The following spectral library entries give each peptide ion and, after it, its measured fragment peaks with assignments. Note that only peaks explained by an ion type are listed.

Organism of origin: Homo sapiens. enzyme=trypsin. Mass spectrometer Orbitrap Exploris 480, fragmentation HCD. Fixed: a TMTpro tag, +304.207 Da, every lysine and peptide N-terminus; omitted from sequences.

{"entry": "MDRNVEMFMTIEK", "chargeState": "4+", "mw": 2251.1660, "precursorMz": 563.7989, "data": [[120.081, 100, "imm. F"], [281.680, 7, "y2-H2O(2+)"], [305.214, 35, "cleaved tag"], [436.254, 10, "b1"], [451.320, 75, "y1"], [525.272, 22, "b6(2+)"], [551.282, 8, "b2"], [580.360, 24, "y2"], [590.792, 24, "b7(2+)"], [664.327, 24, "b8(2+)"], [729.845, 10, "b9(2+)"], [771.364, 10, "b10-H2O(2+)"]]}
Conf.: near certain

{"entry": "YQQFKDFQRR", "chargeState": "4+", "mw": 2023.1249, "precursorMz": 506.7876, "data": [[112.087, 25, "imm. R-NH3"], [120.081, 72, "imm. F"], [136.076, 49, "imm. Y"], [158.093, 13, "y1-NH3"], [175.119, 100, "y1"], [303.677, 49, "y4(2+)"], [305.215, 56, "cleaved tag"], [440.283, 13, "a1"], [442.252, 13, "y3-NH3"], [468.278, 46, "b1"], [589.320, 24, "y4-NH3"], [596.337, 23, "b2"], [606.347, 15, "y4"], [704.348, 21, "y5-NH3"], [724.395, 11, "b3"]]}
Conf.: near certain

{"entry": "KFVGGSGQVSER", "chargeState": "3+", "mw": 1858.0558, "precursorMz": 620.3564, "data": [[112.087, 14, "imm. R-NH3"], [120.081, 11, "imm. F"], [158.092, 20, "y1-NH3"], [175.119, 100, "y1"], [305.215, 34, "cleaved tag"], [442.796, 9, "b2(2+)"], [685.409, 14, "b8(2+)"], [819.391, 9, "y8"], [876.417, 34, "y9"], [975.486, 20, "y10"], [1122.551, 33, "y11"]]}
Conf.: near certain

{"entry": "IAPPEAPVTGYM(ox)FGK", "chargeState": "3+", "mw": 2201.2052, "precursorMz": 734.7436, "data": [[120.081, 12, "imm. F"], [136.076, 32, "imm. Y"], [169.134, 25, "int PV-CO"], [195.113, 7, "int PP"], [197.128, 11, "int PV"], [201.124, 5, "int VT"], [227.103, 6, "int PE"], [280.165, 12, "int PVT-H2O"], [298.176, 9, "int PVT"], [305.215, 24, "cleaved tag"], [322.140, 8, "int TGY"], [324.155, 15, "int PPE"], [390.304, 23, "a1"], [395.193, 14, "int APPE"], [418.298, 58, "b1"], [451.320, 25, "y1"], [489.336, 100, "b2"], [508.341, 56, "y2"], [586.388, 7, "b3"], [655.410, 40, "y3"], [738.447, 14, "y4-CH4SO"], [802.446, 7, "y4"], [812.483, 20, "b5"], [883.520, 42, "b6"], [958.529, 6, "y6-CH4SO"], [1059.579, 4, "y7-CH4SO"]]}
Conf.: near certain

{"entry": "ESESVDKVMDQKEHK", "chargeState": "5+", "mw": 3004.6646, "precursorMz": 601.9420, "data": [[110.071, 60, "imm. H"], [294.693, 20, "y2(2+)"], [302.135, 11, "int SVD"], [305.215, 100, "cleaved tag"], [434.257, 50, "b1"], [451.320, 77, "y1"], [503.279, 16, "b2-H2O"], [521.289, 36, "b2"], [548.336, 26, "int DK"], [575.365, 13, "y4(2+)"], [588.379, 50, "y2"], [630.881, 10, "y5-NH3(2+)"], [639.394, 11, "y5(2+)"], [647.405, 15, "int VDK"], [650.331, 64, "b3"], [692.384, 60, "b7(2+)"], [696.908, 20, "y6(2+)"], [717.422, 22, "y3"], [719.353, 39, "b4-H2O"], [737.364, 73, "b4"], [741.918, 16, "b8(2+)"], [762.428, 22, "y7(2+)"], [807.436, 11, "b9(2+)"], [836.430, 12, "b5"], [864.950, 14, "b10(2+)"], [951.458, 33, "b6"]]}
Conf.: near certain